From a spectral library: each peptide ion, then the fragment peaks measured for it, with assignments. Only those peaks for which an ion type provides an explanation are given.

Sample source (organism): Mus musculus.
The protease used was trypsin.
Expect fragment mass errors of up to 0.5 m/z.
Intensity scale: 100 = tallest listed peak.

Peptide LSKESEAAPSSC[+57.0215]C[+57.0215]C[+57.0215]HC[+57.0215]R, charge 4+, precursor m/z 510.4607
157.15 / 53 <y1-H2O>
173.09 / 16 <a2>
175.04 / 33 <y1>
201.14 / 18 <b2>
329.17 / 23 <b3>
335.12 / 59 <y2>
373.16 / 19 <b7^2>
409.19 / 40 <b8^2>
458.18 / 15 <b4>
472.20 / 41 <y3>
476.60 / 35 <y6^2>
520.17 / 59 <y7^2>
527.20 / 15 <b5-H2O>
545.23 / 31 <b5>
563.72 / 94 <y8^2>
569.12 / 14 <b15^3>
612.69 / 100 <y9^2>
632.23 / 58 <y4>
633.22 / 29 <y4+i>
674.29 / 25 <b6>
727.40 / 21 <b7-H2O>
745.34 / 43 <b7>
746.33 / 17 <b7+i>
792.27 / 53 <y5>
793.09 / 20 <y5+i>
952.23 / 33 <y6>
953.24 / 22 <y6+i>
1039.37 / 61 <y7>
1040.33 / 44 <y7+i>
1126.36 / 53 <y8>
1127.34 / 42 <y8+i>
1223.43 / 16 <y9>
Est. probability: 99%